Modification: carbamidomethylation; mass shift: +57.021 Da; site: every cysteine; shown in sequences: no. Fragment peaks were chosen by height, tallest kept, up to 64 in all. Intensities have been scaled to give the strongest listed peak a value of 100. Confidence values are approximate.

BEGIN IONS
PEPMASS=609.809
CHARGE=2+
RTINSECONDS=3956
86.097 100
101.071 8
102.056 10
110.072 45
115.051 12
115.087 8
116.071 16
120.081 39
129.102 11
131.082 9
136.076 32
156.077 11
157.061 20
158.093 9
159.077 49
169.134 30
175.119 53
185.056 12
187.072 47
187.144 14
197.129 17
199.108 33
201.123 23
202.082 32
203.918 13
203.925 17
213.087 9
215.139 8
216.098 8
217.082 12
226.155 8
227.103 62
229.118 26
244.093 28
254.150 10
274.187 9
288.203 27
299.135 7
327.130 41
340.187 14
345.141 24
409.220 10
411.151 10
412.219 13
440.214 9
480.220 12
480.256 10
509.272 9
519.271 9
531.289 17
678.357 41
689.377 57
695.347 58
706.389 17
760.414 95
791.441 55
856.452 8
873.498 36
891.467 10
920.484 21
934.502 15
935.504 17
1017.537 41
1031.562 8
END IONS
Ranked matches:
  SNPELFNELR - 99%
Modified residues: none
Molecular formula: C53H83N15O18
Monoisotopic mass: 1217.6041 Da
Cleavages seen: 7 of 9
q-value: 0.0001
Measured neutral mass: 1217.603 Da
Matched peaks: imm(L/I) at 86.097 | y6 at 791.441 | y1 at 175.119 | y5 at 678.357 | y8 at 1017.537 | imm(F) at 120.081 | b2 at 202.082 | y2 at 288.203 | y7 at 920.484 | y4 at 531.289 | internal-PEL at 340.187 | b2-17 at 185.056 | imm(E) at 102.056 | b4-17 at 411.151 | y8^2 at 509.272 | y1-17 at 158.093 | b3 at 299.135

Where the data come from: Protease used: trypsin. The instrument in this experiment was Q Exactive.